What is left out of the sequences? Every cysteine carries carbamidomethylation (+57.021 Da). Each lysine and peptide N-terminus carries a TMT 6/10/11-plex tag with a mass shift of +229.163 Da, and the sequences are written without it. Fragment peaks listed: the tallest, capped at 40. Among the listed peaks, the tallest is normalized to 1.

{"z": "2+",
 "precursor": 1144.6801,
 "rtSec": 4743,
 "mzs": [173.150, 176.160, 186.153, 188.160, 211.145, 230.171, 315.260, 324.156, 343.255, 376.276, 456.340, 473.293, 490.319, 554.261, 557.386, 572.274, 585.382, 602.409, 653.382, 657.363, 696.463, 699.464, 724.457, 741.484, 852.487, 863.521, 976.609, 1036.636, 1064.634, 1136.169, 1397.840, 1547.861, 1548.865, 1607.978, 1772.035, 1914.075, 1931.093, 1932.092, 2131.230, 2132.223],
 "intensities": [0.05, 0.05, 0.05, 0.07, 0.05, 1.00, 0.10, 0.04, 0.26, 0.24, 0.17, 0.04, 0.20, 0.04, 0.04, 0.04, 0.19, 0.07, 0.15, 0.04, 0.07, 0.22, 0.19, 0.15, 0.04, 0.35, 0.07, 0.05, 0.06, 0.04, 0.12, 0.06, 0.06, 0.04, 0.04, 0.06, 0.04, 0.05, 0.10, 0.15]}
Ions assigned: y1+ +K = 376.28, y2+ +N = 490.32, y3+ +Y = 653.38, y5+ +PL = 863.52, y6+ +L = 976.61, y11+ = 1547.86, y12++ +R = 852.49, b1+ +L = 343.26, b2+ +L = 456.34, b3+ +E = 585.38, b4+ +R = 741.48, b7+ +PPE = 1064.63, y2-NH3+ = 473.29, b4-NH3+ = 724.46, a1+ = 315.26, a3+ = 557.39, a7+ = 1036.64, prec-NH3++ = 1136.17, int. LP = 211.15, int. PPE = 324.16, int. PPEFT = 572.27, tag ion = 230.17, y11+ 13C = 1548.87
ID: LLERPPEFTLPLYNK
Estimated confidence: confident
Chemical formula: C103[13C]8H176N22[15N]2O27
Calculated monoisotopic mass: 2287.3346 Da
Mass error: +4.8 ppm
Intensity explained: 74%
Cleavages seen: 10 of 14
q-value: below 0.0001
Protein: Titin (Ttn, A2ASS6)
Observed mass: 2287.346 Da
Order taken from the database: P5-E7, F8-T9, P11-L12

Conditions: The origin of the sample is Mus musculus. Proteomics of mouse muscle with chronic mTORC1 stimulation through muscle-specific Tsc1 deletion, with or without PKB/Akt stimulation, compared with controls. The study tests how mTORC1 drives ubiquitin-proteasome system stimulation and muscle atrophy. Sample details: material: skeletal muscle. For digestion, trypsin was used. Measured on Q Exactive HF.